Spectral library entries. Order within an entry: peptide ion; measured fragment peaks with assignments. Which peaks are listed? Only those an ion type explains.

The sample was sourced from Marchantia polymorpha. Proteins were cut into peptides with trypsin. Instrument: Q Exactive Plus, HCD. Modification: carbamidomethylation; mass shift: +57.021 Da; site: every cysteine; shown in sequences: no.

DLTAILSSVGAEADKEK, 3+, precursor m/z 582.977
moz: 129.102 | rel: 4 | ann: y1-H2O+
moz: 130.086 | rel: 2 | ann: y1-NH3+
moz: 145.097 | rel: 7 | ann: int(TA-CO)
moz: 147.112 | rel: 4 | ann: y1+
moz: 155.081 | rel: 3 | ann: int(TA-H2O)
moz: 157.133 | rel: 6 | ann: int(AI-CO)
moz: 173.092 | rel: 14 | ann: int(TA)
moz: 185.128 | rel: 8 | ann: int(AI)
moz: 199.180 | rel: 7 | ann: int(IL-CO)
moz: 201.123 | rel: 100 | ann: a2+
moz: 227.175 | rel: 4 | ann: int(IL)
moz: 229.118 | rel: 25 | ann: b2+
moz: 268.165 | rel: 5 | ann: int(LTA-H2O)
moz: 276.155 | rel: 2 | ann: y2+
moz: 286.175 | rel: 16 | ann: int(LTA)
moz: 298.212 | rel: 2 | ann: int(AIL)
moz: 312.154 | rel: 12 | ann: b3-H2O+
moz: 330.165 | rel: 7 | ann: b3+
moz: 383.190 | rel: 11 | ann: b4-H2O+
moz: 399.259 | rel: 3 | ann: int(LTAI)
moz: 401.201 | rel: 4 | ann: b4+
moz: 404.249 | rel: 6 | ann: y3+
moz: 424.210 | rel: 6 | ann: y8++
moz: 473.743 | rel: 3 | ann: y9++
moz: 496.275 | rel: 3 | ann: b5-H2O+
moz: 517.260 | rel: 5 | ann: y10++
moz: 519.278 | rel: 3 | ann: y4+
moz: 560.776 | rel: 13 | ann: y11++
moz: 576.971 | rel: 3 | ann: parent-H2O+++
moz: 590.312 | rel: 7 | ann: y5+
moz: 608.312 | rel: 2 | ann: y12-H2O++
moz: 609.360 | rel: 2 | ann: b6-H2O+
moz: 617.318 | rel: 19 | ann: y12++
moz: 673.860 | rel: 14 | ann: y13++
moz: 709.378 | rel: 8 | ann: y14++
moz: 719.354 | rel: 7 | ann: y6+
moz: 759.902 | rel: 14 | ann: y15++
moz: 783.425 | rel: 2 | ann: b8-H2O+
moz: 790.391 | rel: 6 | ann: y7+
moz: 829.401 | rel: 2 | ann: y8-H2O+
moz: 847.413 | rel: 34 | ann: y8+
moz: 946.481 | rel: 8 | ann: y9+
moz: 1033.513 | rel: 10 | ann: y10+
moz: 1120.544 | rel: 21 | ann: y11+
moz: 1233.629 | rel: 10 | ann: y12+
Reliability: near certain, 99%

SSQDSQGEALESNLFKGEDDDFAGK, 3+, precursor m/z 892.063
moz: 101.071 | rel: 79 | ann: imm Q
moz: 102.055 | rel: 8 | ann: imm E
moz: 120.081 | rel: 17 | ann: imm F
moz: 129.066 | rel: 13 | ann: int(AG)
moz: 129.102 | rel: 25 | ann: y1-H2O+
moz: 130.086 | rel: 6 | ann: y1-NH3+
moz: 147.076 | rel: 19 | ann: a2+
moz: 147.112 | rel: 12 | ann: y1+
moz: 157.061 | rel: 11 | ann: b2-H2O+
moz: 175.071 | rel: 21 | ann: b2+
moz: 186.123 | rel: 7 | ann: y2-H2O+
moz: 204.134 | rel: 40 | ann: y2+
moz: 216.097 | rel: 24 | ann: int(SQ)
moz: 244.092 | rel: 34 | ann: int(QD)
moz: 258.108 | rel: 9 | ann: int(GEA)
moz: 275.170 | rel: 26 | ann: y3+
moz: 285.119 | rel: 14 | ann: b3-H2O+
moz: 303.129 | rel: 9 | ann: b3+
moz: 313.113 | rel: 11 | ann: int(SQD-H2O)
moz: 331.123 | rel: 19 | ann: int(SQD)
moz: 400.145 | rel: 11 | ann: b4-H2O+
moz: 418.155 | rel: 29 | ann: b4+
moz: 422.238 | rel: 27 | ann: y4+
moz: 487.176 | rel: 9 | ann: b5-H2O+
moz: 505.183 | rel: 12 | ann: b5+
moz: 537.266 | rel: 16 | ann: y5+
moz: 541.245 | rel: 9 | ann: y10++
moz: 614.774 | rel: 8 | ann: y11++
moz: 652.291 | rel: 14 | ann: y6+
moz: 767.322 | rel: 10 | ann: y7+
moz: 771.854 | rel: 23 | ann: y14++
moz: 836.377 | rel: 27 | ann: y15++
moz: 886.395 | rel: 7 | ann: parent-NH3+++
moz: 928.436 | rel: 50 | ann: y17++
moz: 953.381 | rel: 43 | ann: y9+
moz: 984.437 | rel: 6 | ann: y18-NH3++
moz: 992.964 | rel: 12 | ann: y18++
moz: 993.458 | rel: 19 | ann: y18++ isotope
moz: 1012.461 | rel: 9 | ann: y19-H2O++
moz: 1021.470 | rel: 100 | ann: y19++
moz: 1076.486 | rel: 6 | ann: y20-H2O++
moz: 1076.985 | rel: 27 | ann: y20-NH3++
moz: 1081.470 | rel: 20 | ann: y10+
moz: 1085.501 | rel: 14 | ann: y20++
moz: 1129.011 | rel: 40 | ann: y21++
moz: 1178.019 | rel: 12 | ann: y22-NH3++
moz: 1186.528 | rel: 39 | ann: y22++
moz: 1228.540 | rel: 21 | ann: y11+
moz: 1242.037 | rel: 8 | ann: y23-NH3++
moz: 1341.621 | rel: 8 | ann: y12+
moz: 1542.691 | rel: 11 | ann: y14+
moz: 1671.754 | rel: 9 | ann: y15+
Reliability: near certain, 99%